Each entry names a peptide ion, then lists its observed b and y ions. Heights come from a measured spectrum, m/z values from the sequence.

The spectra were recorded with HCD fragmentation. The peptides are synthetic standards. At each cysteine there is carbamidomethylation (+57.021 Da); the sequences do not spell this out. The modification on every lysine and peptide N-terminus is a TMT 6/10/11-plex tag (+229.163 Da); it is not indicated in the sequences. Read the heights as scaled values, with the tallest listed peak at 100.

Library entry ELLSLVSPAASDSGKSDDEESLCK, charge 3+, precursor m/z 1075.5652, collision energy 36
pic 359.2128 intensité 62 <b(1)>
pic 376.2757 intensité 57 <y(1)>
pic 472.2969 intensité 64 <b(2)>
pic 536.3064 intensité 21 <y(2)>
pic 585.3809 intensité 80 <b(3)>
pic 649.3904 intensité 8 <y(3)>
pic 672.4130 intensité 70 <b(4)>
pic 736.4225 intensité 27 <y(4)>
pic 785.4970 intensité 78 <b(5)>
pic 834.9294 intensité 9 <y(10)++>
pic 863.4401 intensité 17 <y(11)++>
pic 884.5654 intensité 82 <b(6)>
pic 906.9561 intensité 100 <y(12)++>
pic 957.5510 intensité 15 <b(15)++>
pic 971.5975 intensité 65 <b(7)>
pic 994.5077 intensité 45 <y(6)>
pic 1007.9856 intensité 16 <y(14)++>
pic 1058.5806 intensité 29 <b(17)++>
pic 1079.0227 intensité 10 <y(16)++>
pic 1109.5345 intensité 36 <y(7)>
pic 1116.0940 intensité 28 <b(18)++>
pic 1127.5491 intensité 94 <y(17)++>
pic 1139.6874 intensité 10 <b(9)>
pic 1171.0651 intensité 77 <y(18)++>
pic 1220.5994 intensité 55 <y(19)++>
pic 1224.5615 intensité 12 <y(8)>
pic 1245.1366 intensité 13 <b(20)++>
pic 1277.1414 intensité 14 <y(20)++>
pic 1311.5936 intensité 28 <y(9)>
pic 1320.6573 intensité 39 <y(21)++>
pic 1377.1993 intensité 22 <y(22)++>
pic 1412.7834 intensité 25 <b(12)>
pic 1433.7415 intensité 14 <y(23)++>

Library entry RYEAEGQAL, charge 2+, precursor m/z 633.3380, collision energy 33
pic 132.1019 intensité 9 <y(1)>
pic 203.1390 intensité 16 <y(2)>
pic 375.2108 intensité 3 <b(4)++>
pic 386.2713 intensité 3 <b(1)>
pic 439.7321 intensité 23 <b(5)++>
pic 468.2429 intensité 9 <b(6)++>
pic 532.2722 intensité 100 <b(7)++>
pic 549.3347 intensité 1 <b(2)>
pic 567.7907 intensité 67 <b(8)++>
pic 678.3773 intensité 4 <b(3)>
pic 749.4144 intensité 3 <b(4)>
pic 878.4570 intensité 6 <b(5)>
pic 935.4784 intensité 7 <b(6)>
pic 1063.5370 intensité 12 <b(7)>
pic 1134.5741 intensité 3 <b(8)>

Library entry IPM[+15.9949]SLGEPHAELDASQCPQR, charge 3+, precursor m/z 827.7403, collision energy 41
pic 175.1190 intensité 31 <y(1)>
pic 343.2543 intensité 100 <b(1)>
pic 400.2303 intensité 22 <y(3)>
pic 560.2609 intensité 13 <y(4)>
pic 587.3424 intensité 8 <b(3)>
pic 604.3207 intensité 7 <b(9)++>
pic 674.3745 intensité 15 <b(4)>
pic 688.3195 intensité 8 <y(5)>
pic 775.3516 intensité 18 <y(6)>
pic 844.4800 intensité 10 <b(6)>
pic 846.3887 intensité 74 <y(7)>
pic 961.4156 intensité 24 <y(8)>
pic 973.5226 intensité 18 <b(7)>
pic 1074.4996 intensité 16 <y(9)>
pic 1203.5422 intensité 22 <y(10)>
pic 1274.5793 intensité 28 <y(11)>
pic 1411.6383 intensité 7 <y(12)>
pic 1508.6910 intensité 8 <y(13)>

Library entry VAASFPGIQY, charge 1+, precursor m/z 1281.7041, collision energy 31
pic 310.1397 intensité 6 <y(2)>
pic 329.2386 intensité 21 <b(1)>
pic 400.2757 intensité 28 <b(2)>
pic 471.3128 intensité 42 <b(3)>
pic 558.3448 intensité 100 <b(4)>
pic 577.2980 intensité 41 <y(5)>
pic 705.4133 intensité 89 <b(5)>
pic 724.3665 intensité 9 <y(6)>
pic 802.4661 intensité 4 <b(6)>
pic 859.4875 intensité 33 <b(7)>
pic 972.5716 intensité 27 <b(8)>
pic 1100.6301 intensité 15 <b(9)>

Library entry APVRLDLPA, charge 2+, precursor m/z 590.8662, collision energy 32
pic 187.1077 intensité 20 <y(2)>
pic 300.1918 intensité 2 <y(3)>
pic 301.2073 intensité 13 <b(1)>
pic 327.2184 intensité 4 <b(4)++>
pic 440.7662 intensité 4 <y(8)++>
pic 441.2740 intensité 100 <b(6)++>
pic 497.3285 intensité 2 <b(3)>
pic 497.8160 intensité 26 <b(7)++>
pic 546.3423 intensité 4 <b(8)++>
pic 880.5251 intensité 6 <y(8)>
pic 881.5406 intensité 4 <b(6)>
pic 994.6247 intensité 2 <b(7)>

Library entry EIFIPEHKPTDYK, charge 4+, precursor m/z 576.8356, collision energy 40
pic 359.2128 intensité 29 <b(1)>
pic 376.2757 intensité 26 <y(1)>
pic 426.7369 intensité 4 <y(5)++>
pic 449.5993 intensité 1 <y(7)+++>
pic 472.2969 intensité 64 <b(2)>
pic 524.9644 intensité 2 <y(9)+++>
pic 539.3391 intensité 36 <y(2)>
pic 548.3054 intensité 2 <b(7)++>
pic 605.3658 intensité 20 <y(6)++>
pic 619.3653 intensité 100 <b(3)>
pic 654.3660 intensité 14 <y(3)>
pic 673.8953 intensité 10 <y(7)++>
pic 726.9344 intensité 3 <b(8)++>
pic 732.4493 intensité 38 <b(4)>
pic 738.4166 intensité 6 <y(8)++>
pic 755.4137 intensité 14 <y(4)>
pic 786.9429 intensité 24 <y(9)++>
pic 852.4664 intensité 50 <y(5)>
pic 958.5447 intensité 12 <b(6)>

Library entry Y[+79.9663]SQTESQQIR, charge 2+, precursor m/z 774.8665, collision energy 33
pic 175.1190 intensité 100 <y(1)>
pic 288.2030 intensité 17 <y(2)>
pic 416.2616 intensité 13 <y(3)>
pic 473.1999 intensité 34 <b(1)>
pic 544.3202 intensité 12 <y(4)>
pic 560.2319 intensité 13 <b(2)>
pic 631.3522 intensité 47 <y(5)>
pic 688.2905 intensité 23 <b(3)>
pic 760.3948 intensité 24 <y(6)>
pic 789.3381 intensité 12 <b(4)>
pic 861.4424 intensité 13 <y(7)>
pic 918.3807 intensité 41 <b(5)>
pic 989.5010 intensité 5 <y(8)>
pic 1005.4128 intensité 8 <b(6)>
pic 1076.5331 intensité 18 <y(9)>
pic 1133.4713 intensité 9 <b(7)>
pic 1261.5299 intensité 18 <b(8)>
pic 1374.6140 intensité 19 <b(9)>

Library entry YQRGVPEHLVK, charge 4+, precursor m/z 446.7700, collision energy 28
pic 294.7177 intensité 4 <y(3)++>
pic 339.2003 intensité 2 <b(3)++>
pic 363.2472 intensité 7 <y(4)++>
pic 376.2757 intensité 53 <y(1)>
pic 399.5506 intensité 100 <b(8)+++>
pic 417.2452 intensité 6 <b(5)++>
pic 437.2453 intensité 31 <b(9)+++>
pic 465.7716 intensité 2 <b(6)++>
pic 470.2681 intensité 5 <b(10)+++>
pic 475.3441 intensité 82 <y(2)>
pic 530.2928 intensité 77 <b(7)++>
pic 588.4282 intensité 15 <y(3)>
pic 598.8223 intensité 64 <b(8)++>
pic 655.3644 intensité 3 <b(9)++>
pic 1059.5785 intensité 1 <b(7)>

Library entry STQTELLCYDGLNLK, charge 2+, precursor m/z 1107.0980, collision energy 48
pic 317.2022 intensité 84 <b(1)>
pic 376.2757 intensité 68 <y(1)>
pic 418.2499 intensité 55 <b(2)>
pic 489.3598 intensité 24 <y(2)>
pic 546.3085 intensité 77 <b(3)>
pic 603.4027 intensité 11 <y(3)>
pic 647.3562 intensité 48 <b(4)>
pic 716.4868 intensité 3 <y(4)>
pic 773.5082 intensité 9 <y(5)>
pic 776.3987 intensité 100 <b(5)>
pic 888.5352 intensité 2 <y(6)>
pic 889.4828 intensité 28 <b(6)>
pic 1002.5669 intensité 8 <b(7)>
pic 1162.5975 intensité 2 <b(8)>